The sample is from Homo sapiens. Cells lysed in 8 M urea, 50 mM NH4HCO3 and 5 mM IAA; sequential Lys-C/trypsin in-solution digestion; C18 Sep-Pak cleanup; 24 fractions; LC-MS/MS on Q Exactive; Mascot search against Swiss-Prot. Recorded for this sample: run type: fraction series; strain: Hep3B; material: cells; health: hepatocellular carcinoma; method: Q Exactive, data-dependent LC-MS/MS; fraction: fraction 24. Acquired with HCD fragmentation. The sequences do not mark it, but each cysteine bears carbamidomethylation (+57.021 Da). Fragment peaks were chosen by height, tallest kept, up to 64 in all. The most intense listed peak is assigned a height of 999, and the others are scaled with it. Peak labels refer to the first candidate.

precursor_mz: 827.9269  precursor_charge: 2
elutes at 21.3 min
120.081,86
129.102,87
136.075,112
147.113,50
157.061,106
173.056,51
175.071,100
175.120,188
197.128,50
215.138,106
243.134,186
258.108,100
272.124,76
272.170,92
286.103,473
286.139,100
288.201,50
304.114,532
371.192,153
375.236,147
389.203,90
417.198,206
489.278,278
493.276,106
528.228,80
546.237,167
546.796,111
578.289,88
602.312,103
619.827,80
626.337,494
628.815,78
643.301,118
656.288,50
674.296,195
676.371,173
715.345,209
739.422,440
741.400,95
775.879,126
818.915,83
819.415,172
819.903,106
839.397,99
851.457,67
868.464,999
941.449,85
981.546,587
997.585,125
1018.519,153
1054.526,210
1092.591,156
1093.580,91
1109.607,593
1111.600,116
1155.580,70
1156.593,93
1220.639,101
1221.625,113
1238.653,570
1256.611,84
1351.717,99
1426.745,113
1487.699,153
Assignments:
175.120 → y1 +R
288.201 → y2 +I
375.236 → y3 +S
489.278 → y4 +N
626.337 → y5 +H
739.422 → y6 +L
868.464 → y7 +E
981.546 → y8 +I
1109.607 → y9 +Q
1238.653 → y10 +E
619.827 → y10 2+
676.371 → y11 2+ +L
175.071 → b2 +SS
304.114 → b3 +E
417.198 → b4 +L
546.237 → b5 +E
674.296 → b6 +Q
546.796 → y9-NH3 2+
1220.639 → y10-H2O
1221.625 → y10-NH3
157.061 → b2-H2O
286.103 → b3-H2O
528.228 → b5-H2O
656.288 → b6-H2O
389.203 → a4
818.915 → parent-H2O 2+
819.415 → parent-NH3 2+
215.138 → int EL-CO
243.134 → int EL
258.108 → int EQ
371.192 → int LEQ
493.276 → int IELH
Proposed peptide: SSELEQIELHNSIR, probability 0.99
Mods: none | Matched intensity: 70% | Neutral mass: 1653.839 Da | Order not shown by the fragments: none